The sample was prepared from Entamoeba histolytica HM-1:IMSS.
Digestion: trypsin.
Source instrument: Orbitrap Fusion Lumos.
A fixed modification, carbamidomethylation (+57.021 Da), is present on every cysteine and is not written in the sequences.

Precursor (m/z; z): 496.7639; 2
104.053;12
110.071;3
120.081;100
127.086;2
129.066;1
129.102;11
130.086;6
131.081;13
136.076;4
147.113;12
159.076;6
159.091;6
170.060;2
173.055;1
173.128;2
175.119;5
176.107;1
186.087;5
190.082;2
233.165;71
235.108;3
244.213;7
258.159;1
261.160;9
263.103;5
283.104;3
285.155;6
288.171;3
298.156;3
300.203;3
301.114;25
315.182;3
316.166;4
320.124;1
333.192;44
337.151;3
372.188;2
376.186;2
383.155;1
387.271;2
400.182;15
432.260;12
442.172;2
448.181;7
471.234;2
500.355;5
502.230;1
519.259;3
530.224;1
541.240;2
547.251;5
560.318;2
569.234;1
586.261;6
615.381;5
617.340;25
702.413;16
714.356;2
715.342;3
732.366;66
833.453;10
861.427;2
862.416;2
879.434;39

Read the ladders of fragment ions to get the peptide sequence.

The neutral mass is 991.513 Da for the 2+ precursor at m/z 496.7639.

With water plus a proton (19.018) as the starting point, the y ladder from the C-terminus reads:
y1 147.113: +128.095 = K
y2 333.192: +186.079 = W
y3 432.260: +99.068 = V
y4 560.318: +128.058 = Q
y5 617.340: +57.022 = G
y6 732.366: +115.026 = D
y7 879.434: +147.068 = F
Gap from the last y ion to MH+: 113.09 = L/I

b ions in order from the N-terminus, measured from a proton (1.007):
b2 261.160: +260.153 = perhaps F + L/I (order unknown)
b3 376.186: +115.026 = D

matched_peptide = LFDGQVWK; calculated_mass = 991.513 Da. The steps do not tell L from I, so the letters chosen there are not shown by the ladders.

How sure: firm, 99%
Explained peaks:
immonium F	120.081
y1-H2O	129.102
y1-NH3	130.086
y1	147.113
immonium W	159.091
int. DG	173.055
int. GQ	186.087
a2	233.165
int. FD-CO	235.108
b2	261.160
int. FD	263.103
int. GQV	285.155
int. DGQ	301.114
y2-H2O	315.182
y2-NH3	316.166
int. FDG	320.124
y2	333.192
b3	376.186
int. DGQV	400.182
y3	432.260
int. FDGQ	448.181
int. GQVW	471.234
y4	560.318
y5	617.340
y6-H2O	714.356
y6-NH3	715.342
y6	732.366
y7-H2O	861.427
y7-NH3	862.416
y7	879.434